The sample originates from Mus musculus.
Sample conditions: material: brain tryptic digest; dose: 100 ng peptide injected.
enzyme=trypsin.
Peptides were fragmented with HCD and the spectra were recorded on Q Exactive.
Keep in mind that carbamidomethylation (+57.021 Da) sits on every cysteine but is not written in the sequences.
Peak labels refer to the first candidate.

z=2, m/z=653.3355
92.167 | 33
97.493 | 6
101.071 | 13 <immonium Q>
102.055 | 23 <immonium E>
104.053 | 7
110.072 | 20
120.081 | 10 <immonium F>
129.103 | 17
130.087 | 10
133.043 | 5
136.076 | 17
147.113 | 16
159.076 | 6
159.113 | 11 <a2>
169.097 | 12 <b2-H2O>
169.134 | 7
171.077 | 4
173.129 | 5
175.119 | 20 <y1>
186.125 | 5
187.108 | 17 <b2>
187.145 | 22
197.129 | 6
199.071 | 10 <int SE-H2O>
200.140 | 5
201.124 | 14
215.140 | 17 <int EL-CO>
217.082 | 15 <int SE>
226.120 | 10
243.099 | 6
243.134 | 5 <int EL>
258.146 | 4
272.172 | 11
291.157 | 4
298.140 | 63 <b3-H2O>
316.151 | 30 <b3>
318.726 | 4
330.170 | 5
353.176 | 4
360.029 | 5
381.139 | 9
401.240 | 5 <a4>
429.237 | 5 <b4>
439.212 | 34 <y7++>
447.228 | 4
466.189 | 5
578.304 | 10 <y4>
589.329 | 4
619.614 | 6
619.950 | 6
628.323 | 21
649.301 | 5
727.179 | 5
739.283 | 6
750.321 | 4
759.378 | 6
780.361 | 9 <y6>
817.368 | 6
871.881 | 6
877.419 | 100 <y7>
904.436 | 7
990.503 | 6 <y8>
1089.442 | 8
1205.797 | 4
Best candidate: VSELPSDFQQR (fairly confident)
Intensity explained: 53%
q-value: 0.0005
Protein match: Brain-enriched guanylate kinase-associated protein (Begain, Q68EF6)